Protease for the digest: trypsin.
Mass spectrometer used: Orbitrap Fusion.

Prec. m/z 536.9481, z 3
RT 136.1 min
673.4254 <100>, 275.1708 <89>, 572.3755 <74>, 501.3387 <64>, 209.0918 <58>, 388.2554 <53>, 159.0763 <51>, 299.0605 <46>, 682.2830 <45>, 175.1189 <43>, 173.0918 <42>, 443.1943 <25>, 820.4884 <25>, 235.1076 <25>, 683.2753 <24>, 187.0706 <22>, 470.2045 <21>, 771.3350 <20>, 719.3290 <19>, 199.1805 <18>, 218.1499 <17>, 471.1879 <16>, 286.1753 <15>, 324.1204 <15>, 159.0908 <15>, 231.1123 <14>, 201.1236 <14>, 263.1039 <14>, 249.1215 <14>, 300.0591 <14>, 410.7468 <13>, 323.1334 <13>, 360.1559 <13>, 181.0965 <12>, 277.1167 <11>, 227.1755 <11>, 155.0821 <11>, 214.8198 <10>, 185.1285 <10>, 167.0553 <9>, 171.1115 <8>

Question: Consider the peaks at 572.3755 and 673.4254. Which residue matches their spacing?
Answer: For a gap of 101.0499, the match is threonine (T), with residue mass 101.0477.

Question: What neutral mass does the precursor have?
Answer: It comes to 1607.822 Da, via (m/z − 1.00728) × 3.

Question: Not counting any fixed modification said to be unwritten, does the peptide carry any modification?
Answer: The answer is no.

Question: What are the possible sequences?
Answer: QPDFETAFTALLGAK, 99%

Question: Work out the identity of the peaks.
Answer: 155.0821 (int. TA-H2O), 171.1115 (int. LG), 173.0918 (int. TA), 185.1285 (int. AL), 199.1805 (int. LL-CO), 201.1236 (y2-NH3), 209.0918 (b2-NH3), 218.1499 (y2), 227.1755 (int. LL), 231.1123 (int. FT-H2O), 235.1076 (int. DF-CO), 249.1215 (int. FT), 263.1039 (int. DF), 275.1708 (y3), 277.1167 (int. FE), 286.1753 (int. TAL), 323.1334 (b3-H2O), 324.1204 (b3-NH3), 360.1559 (int. PDF), 388.2554 (y4), 410.7468 (y8 2+), 470.2045 (b4-H2O), 471.1879 (b4-NH3), 501.3387 (y5), 572.3755 (y6), 673.4254 (y7), 771.3350 (b7-H2O), 820.4884 (y8)

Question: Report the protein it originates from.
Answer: Histidinol dehydrogenase (hisD, Q5LL27, Ruegeria pomeroyi), residues 9 to 23.

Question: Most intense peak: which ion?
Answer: m/z 673.4254 represents y7, namely the last 7 residues (TALLGAK), charge 1+.